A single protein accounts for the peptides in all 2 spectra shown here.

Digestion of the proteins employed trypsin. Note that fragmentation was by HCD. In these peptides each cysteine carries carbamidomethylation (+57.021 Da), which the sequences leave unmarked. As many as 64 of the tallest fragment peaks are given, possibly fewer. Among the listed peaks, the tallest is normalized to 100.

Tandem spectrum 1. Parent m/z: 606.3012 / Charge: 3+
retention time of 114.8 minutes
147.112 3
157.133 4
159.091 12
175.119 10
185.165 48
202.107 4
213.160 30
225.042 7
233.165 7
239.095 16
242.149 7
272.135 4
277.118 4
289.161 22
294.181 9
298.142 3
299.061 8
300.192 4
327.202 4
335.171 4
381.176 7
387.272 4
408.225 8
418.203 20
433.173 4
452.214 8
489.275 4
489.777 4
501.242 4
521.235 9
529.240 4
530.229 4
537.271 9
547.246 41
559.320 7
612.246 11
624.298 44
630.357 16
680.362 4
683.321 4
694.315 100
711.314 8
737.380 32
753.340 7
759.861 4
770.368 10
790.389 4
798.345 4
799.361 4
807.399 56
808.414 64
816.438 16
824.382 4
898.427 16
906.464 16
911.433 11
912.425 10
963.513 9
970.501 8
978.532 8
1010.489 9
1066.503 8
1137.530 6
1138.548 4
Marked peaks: 175.119 is y(1) +R | 289.161 is y(2) +N | 418.203 is y(3) +E | 547.246 is y(4) +E | 694.315 is y(5) +F | 807.399 is y(6) +L | 906.464 is y(7) +V | 1066.503 is y(8) +C | 1137.530 is y(9) +A | 213.160 is b(2) +VL | 300.192 is b(3) +S | 680.362 is b(7) | 911.433 is b(9) +AC | 1010.489 is b(10) +V | 272.135 is y(2)-NH3 | 529.240 is y(4)-H2O | 185.165 is a(2) | 277.118 is internal FE | 381.176 is internal PGPE | 452.214 is internal PGPEA | 612.246 is internal PGPEAC
Best hit: VLSPGPEACVLFEENR (99%)
Likely co-fragmented peptide: IVNAADDAAGLAISENFK [z=3] - 147.112 is y(1) | 294.181 is y(2) | 327.202 is b(3) | 408.225 is y(3) | 624.298 is y(5) | 737.380 is y(6) | 770.368 is b(8) | 808.414 is y(7) | 898.427 is b(10)

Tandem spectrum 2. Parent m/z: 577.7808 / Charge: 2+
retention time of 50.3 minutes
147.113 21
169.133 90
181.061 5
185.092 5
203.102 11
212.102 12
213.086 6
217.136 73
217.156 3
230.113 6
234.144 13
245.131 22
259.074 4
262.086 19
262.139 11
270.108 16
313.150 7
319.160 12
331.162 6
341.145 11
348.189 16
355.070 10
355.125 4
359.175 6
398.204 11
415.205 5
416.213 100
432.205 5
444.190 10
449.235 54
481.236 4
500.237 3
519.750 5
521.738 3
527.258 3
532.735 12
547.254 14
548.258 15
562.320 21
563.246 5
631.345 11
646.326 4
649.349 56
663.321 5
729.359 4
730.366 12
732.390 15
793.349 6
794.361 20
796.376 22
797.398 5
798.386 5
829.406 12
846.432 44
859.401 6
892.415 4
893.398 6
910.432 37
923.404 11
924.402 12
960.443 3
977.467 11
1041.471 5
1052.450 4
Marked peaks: 147.113 is y(1) +K | 234.144 is y(2) +S | 348.189 is y(3) +N | 449.235 is y(4) +T | 562.320 is y(5) +I | 649.349 is y(6) +S | 796.376 is y(7) +M(ox) | 910.432 is y(8) +N | 1041.471 is y(9) +M | 245.131 is b(2) +LM | 359.175 is b(3) +N | 331.162 is y(3)-NH3 | 432.205 is y(4)-NH3 | 631.345 is y(6)-H2O | 732.390 is y(7)-CH4SO | 846.432 is y(8)-CH4SO | 892.415 is y(8)-H2O | 893.398 is y(8)-NH3 | 977.467 is y(9)-CH4SO | 217.136 is a(2) | 416.213 is internal SITN
Best hit: LMNM(ox)SITNSK (99%)

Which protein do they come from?
Cell wall surface anchor family protein (Bd2872, Q6MJA9, Bdellovibrio bacteriovorus).

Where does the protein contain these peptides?
VLSPGPEACVLFEENR (59-74), LMNMSITNSK (312-321).

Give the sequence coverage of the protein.
4%, that is 26 of 626 residues.